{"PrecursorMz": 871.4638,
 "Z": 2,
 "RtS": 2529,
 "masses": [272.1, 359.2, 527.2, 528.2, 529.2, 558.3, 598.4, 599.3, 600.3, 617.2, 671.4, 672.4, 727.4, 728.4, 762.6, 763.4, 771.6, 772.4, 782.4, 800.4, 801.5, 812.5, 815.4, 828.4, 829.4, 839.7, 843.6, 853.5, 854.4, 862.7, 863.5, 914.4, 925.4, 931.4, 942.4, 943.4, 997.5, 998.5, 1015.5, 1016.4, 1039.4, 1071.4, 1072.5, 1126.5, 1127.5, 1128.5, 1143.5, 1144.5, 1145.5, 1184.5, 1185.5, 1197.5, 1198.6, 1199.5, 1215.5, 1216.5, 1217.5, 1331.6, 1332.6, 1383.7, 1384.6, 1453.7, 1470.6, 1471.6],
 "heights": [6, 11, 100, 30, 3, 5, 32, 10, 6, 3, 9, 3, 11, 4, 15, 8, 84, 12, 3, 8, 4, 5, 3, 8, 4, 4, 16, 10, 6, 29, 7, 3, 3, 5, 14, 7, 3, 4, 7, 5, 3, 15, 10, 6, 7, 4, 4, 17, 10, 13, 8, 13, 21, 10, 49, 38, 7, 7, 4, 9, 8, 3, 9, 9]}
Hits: {"SPLLFLENTEAPASPR": 0.98}
Mods: none
Calculated monoisotopic mass: 1740.9046 Da
Error: +4.8 ppm
Backbone bonds with an ion: 10 of 15
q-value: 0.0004
Measured neutral mass: 1740.913 Da
Stretches of unproven order: S1-L4, P12-A13, P15-R16
Assigned peaks: 272.1 = y2 | 359.2 = y3 | 527.2 = y5 | 528.2 = y5 13C | 558.3 = b5 | 598.4 = y6 | 599.3 = y6 13C | 671.4 = b6 | 672.4 = b6 13C | 727.4 = y7 | 728.4 = y7 13C | 782.4 = b7-H2O | 800.4 = b7 | 801.5 = b7 13C | 828.4 = y8 | 829.4 = y8 13C | 862.7 = precursor-H2O(2+) | 914.4 = b8 | 925.4 = y9-NH3 | 942.4 = y9 | 943.4 = y9 13C | 997.5 = b9-H2O | 998.5 = b9-NH3 | 1015.5 = b9 | 1016.4 = b9 13C | 1071.4 = y10 | 1072.5 = y10 13C | 1126.5 = b10-H2O | 1127.5 = b10-NH3 | 1128.5 = b10-NH3 13C | 1144.5 = b10 | 1145.5 = b10 13C | 1184.5 = y11 | 1185.5 = y11 13C | 1197.5 = b11-H2O | 1198.6 = b11-NH3 | 1199.5 = b11-NH3 13C | 1215.5 = b11 | 1216.5 = b11 13C | 1331.6 = y12 | 1332.6 = y12 13C | 1383.7 = b13 | 1384.6 = b13 13C | 1453.7 = b14-NH3 | 1470.6 = b14 | 1471.6 = b14 13C

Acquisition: Experimental condition: run type: standard; material: synthetic tryptic peptide pool. Run on Orbitrap Fusion ETD, fragmented with CID. Fragment m/z values are accurate only to about 0.5. Sample: chemically synthesised peptides.